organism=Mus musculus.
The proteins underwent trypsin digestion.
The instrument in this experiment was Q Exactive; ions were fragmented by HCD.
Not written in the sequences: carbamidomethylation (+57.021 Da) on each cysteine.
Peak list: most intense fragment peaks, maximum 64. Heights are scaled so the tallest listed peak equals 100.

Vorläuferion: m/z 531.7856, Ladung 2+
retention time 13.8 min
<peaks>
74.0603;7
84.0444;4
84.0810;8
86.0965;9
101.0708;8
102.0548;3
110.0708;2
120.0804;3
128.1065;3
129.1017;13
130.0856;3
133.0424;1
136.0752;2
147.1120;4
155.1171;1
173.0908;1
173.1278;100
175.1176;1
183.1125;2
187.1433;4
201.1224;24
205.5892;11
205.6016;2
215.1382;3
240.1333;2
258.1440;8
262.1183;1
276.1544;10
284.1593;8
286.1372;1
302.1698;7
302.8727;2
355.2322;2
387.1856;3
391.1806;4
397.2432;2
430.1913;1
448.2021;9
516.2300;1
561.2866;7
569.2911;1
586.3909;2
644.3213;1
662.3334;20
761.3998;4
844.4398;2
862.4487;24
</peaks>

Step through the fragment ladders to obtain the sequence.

Precursor at m/z 531.7856 and 2+, hence neutral mass 1061.557 Da.

From the C-terminus, the y series, with water plus one proton (19.018) as its origin:
y1 147.1120: +128.0942 = K
y2 276.1544: +129.0424 = E
y3 391.1806: +115.0262 = D
y4 448.2021: +57.0215 = G
y5 561.2866: +113.0845 = L/I
y6 662.3334: +101.0468 = T
y7 761.3998: +99.0664 = V
y8 862.4487: +101.0489 = T
Last y -> MH+ (whole peptide): 200.12 = a mass that would fit L/I + S, or T + V

The b series is read from the N-terminus and starts from a proton (1.007):
b2 201.1224: +200.1151 = a mass that would fit L/I + S, or T + V
b3 302.1698: +101.0474 = T

Sequence with mass gaps: (200.1151 Da)TVTLGDEK. I and L are not distinguished.

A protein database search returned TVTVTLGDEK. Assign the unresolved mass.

200.1151: TV, 200.116 by calculation
Its calculated mass is 1061.560 Da, and the precursor gives 1061.557.

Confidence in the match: almost certain, 99%
Identified fragments: 74.0603 is a(1)+, 84.0444 is E-H2O immonium, 84.0810 is K-NH3 immonium, 86.0965 is L/I immonium, 102.0548 is E immonium, 129.1017 is y(1)-H2O+, 130.0856 is y(1)-NH3+, 147.1120 is y(1)+, 173.1278 is a(2)+, 183.1125 is b(2)-H2O+, 187.1433 is int. TL-CO, 201.1224 is b(2)+, 215.1382 is int. TL, 258.1440 is y(2)-H2O+, 276.1544 is y(2)+, 284.1593 is b(3)-H2O+, 286.1372 is int. LGD, 302.1698 is b(3)+, 387.1856 is int. TLGD, 391.1806 is y(3)+, 430.1913 is y(4)-H2O+, 448.2021 is y(4)+, 561.2866 is y(5)+, 644.3213 is y(6)-H2O+, 662.3334 is y(6)+, 761.3998 is y(7)+, 844.4398 is y(8)-H2O+, 862.4487 is y(8)+